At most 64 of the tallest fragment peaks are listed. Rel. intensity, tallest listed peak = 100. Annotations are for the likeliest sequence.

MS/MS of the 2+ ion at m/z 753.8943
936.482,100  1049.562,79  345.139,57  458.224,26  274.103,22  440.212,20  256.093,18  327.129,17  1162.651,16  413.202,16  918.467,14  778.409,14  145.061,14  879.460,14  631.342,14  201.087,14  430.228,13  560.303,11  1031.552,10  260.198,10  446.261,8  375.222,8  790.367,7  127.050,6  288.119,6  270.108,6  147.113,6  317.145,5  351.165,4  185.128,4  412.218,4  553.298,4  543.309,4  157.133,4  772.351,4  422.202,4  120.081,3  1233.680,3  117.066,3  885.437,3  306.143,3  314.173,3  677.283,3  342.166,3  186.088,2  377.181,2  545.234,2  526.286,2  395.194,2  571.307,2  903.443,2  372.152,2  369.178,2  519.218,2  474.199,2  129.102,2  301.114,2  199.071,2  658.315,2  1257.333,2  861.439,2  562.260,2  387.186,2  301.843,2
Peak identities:
117.066 → a2
120.081 → imm. F
127.050 → b2-H2O
129.102 → y1-H2O
145.061 → b2
147.113 → y1
157.133 → AI-CO internal
185.128 → AI internal
186.088 → AN internal
201.087 → EA internal
256.093 → b3-H2O
260.198 → y2
270.108 → SEA-H2O internal
274.103 → b3
288.119 → SEA internal
301.114 → NAD internal
306.143 → GTF internal
314.173 → EAI internal
317.145 → a4
327.129 → b4-H2O
345.139 → b4
372.152 → ANAD internal
375.222 → y3
377.181 → GTFA internal
430.228 → a5
440.212 → b5-H2O
446.261 → y4
458.224 → b5
553.298 → b6-H2O
560.303 → y5
571.307 → b6
631.342 → y6
778.409 → y7
861.439 → y8-H2O
879.460 → y8
918.467 → y9-H2O
936.482 → y9
1031.552 → y10-H2O
1049.562 → y10
1162.651 → y11
1233.680 → y12
Suggested sequence: GSEAILGTFANADLK - 99%
PTMs: none
Theoretical neutral mass: 1505.7726 Da
Explained intensity: 88%
Bonds covered: 13 of 14
Protein's organism: Sordaria macrospora
Stretches of unproven order: G1-S2

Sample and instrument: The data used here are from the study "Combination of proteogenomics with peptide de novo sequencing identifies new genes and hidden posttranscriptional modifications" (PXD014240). The material is from Sordaria macrospora. Experimental condition: strain: R19027 (wild type); genotype: wild type; genome: PRJNA391581; material: mycelium; time: 7 days; medium: BMM liquid medium; method: trypsin digestion, pH 8. Proteins were proteolysed with trypsin.